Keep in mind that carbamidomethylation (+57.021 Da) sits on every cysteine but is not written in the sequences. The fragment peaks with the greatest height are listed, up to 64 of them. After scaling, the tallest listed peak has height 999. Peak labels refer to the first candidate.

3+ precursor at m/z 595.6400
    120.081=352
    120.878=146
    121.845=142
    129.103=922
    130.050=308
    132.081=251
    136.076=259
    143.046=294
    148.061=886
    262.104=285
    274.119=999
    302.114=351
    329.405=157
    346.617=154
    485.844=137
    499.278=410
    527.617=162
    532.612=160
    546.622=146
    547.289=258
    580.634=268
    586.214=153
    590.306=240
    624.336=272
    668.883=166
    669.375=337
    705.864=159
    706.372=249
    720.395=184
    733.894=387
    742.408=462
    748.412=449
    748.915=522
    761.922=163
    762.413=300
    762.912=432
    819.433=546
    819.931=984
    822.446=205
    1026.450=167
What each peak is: 130.050 = y1-H2O, 136.076 = imm. Y, 148.061 = y1, 262.104 = y2, 274.119 = a2, 302.114 = b2, 624.336 = b9 2+, 705.864 = b10 2+, 706.372 = b10 2+ isotope, 733.894 = y11-NH3 2+, 742.408 = y11 2+, 762.413 = b11 2+, 762.912 = b11 2+ isotope, 819.433 = b12 2+, 819.931 = b12 2+ isotope, 822.446 = y6
Putative IDs:
#1 DWIRYTQKRYINE (prob. 99%)
Mods: none
Chemical formula: C81H121N23O23
Error: -1.3 ppm
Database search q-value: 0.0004
Measured neutral mass: 1783.898 Da
Stretches of unproven order: D1-W2, I3-Q7, K8-R9

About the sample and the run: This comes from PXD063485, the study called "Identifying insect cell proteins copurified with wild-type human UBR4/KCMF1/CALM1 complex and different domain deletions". The sample was taken from Trichoplusia ni. Sample details: strain: High Five cells; material: purified recombinant human UBR4/KCMF1/CALM1 complex with copurified insect proteins; extract: HisTrap affinity and size-exclusion purification. Digestion was done with Asp-N. Peptides were fragmented with HCD and the spectra were recorded on Orbitrap Exploris 480.